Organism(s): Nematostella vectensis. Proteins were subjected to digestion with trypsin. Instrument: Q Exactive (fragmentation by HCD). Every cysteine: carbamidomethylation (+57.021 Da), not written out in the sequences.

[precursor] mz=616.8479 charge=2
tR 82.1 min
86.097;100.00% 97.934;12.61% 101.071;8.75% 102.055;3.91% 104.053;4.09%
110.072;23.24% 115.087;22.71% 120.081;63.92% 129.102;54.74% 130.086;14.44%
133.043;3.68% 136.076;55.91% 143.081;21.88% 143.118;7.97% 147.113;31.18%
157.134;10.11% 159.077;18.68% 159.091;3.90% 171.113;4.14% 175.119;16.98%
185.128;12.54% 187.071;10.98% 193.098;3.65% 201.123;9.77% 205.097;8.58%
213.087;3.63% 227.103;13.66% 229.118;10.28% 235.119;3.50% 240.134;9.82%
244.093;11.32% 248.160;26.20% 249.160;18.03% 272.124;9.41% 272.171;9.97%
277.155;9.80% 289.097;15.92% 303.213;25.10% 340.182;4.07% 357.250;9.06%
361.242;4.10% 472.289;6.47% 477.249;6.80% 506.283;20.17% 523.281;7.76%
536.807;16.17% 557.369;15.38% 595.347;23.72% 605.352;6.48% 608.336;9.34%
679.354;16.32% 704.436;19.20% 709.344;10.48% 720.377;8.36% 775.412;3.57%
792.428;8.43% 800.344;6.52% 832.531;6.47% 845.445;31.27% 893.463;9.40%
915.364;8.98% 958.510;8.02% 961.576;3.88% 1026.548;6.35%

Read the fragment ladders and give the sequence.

Precursor: m/z 616.8479; charge: 2+; neutral mass: 1231.681 Da.

y ions, from the C-terminus, starting at water plus a proton (19.018):
y1 147.113: +128.095 = K
y2 248.160: +101.047 = T
y3 361.242: +113.082 = L/I
y5 557.369: +196.127 = perhaps P + V (order unknown)
y6 704.436: +147.067 = F
y7 832.531: +128.095 = K
y8 961.576: +129.045 = E
Delta (MH+ - last y): 271.11 = perhaps D + R (order unknown)

Stepping through the b ions from the N-terminus, beginning from a proton (1.007):
b ion 143.081: +142.074 = maybe A + A
b ion 272.124: +129.043 = E

These steps get as far as (142.074 Da)EEKF(196.127 Da)LTK, leaving the gaps open. L = Leu or Ile.

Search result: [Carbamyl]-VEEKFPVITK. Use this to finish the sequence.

Gap 142.074 -> [Carbamyl]-V (142.074)
Gap 196.127 -> PV (196.121)
The whole peptide comes to 1231.681 Da, against 1231.681 measured.

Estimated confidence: 0.90
Annotated peaks:
86.097  L/I immonium
102.055  E immonium
115.087  a1
120.081  F immonium
129.102  y1-H2O
130.086  y1-NH3
143.081  b1
147.113  y1
248.160  y2
272.124  b2
361.242  y3
472.289  y8-H2O++
536.807  y9-H2O++
557.369  y5
608.336  prec-NH3++
704.436  y6
832.531  y7
961.576  y8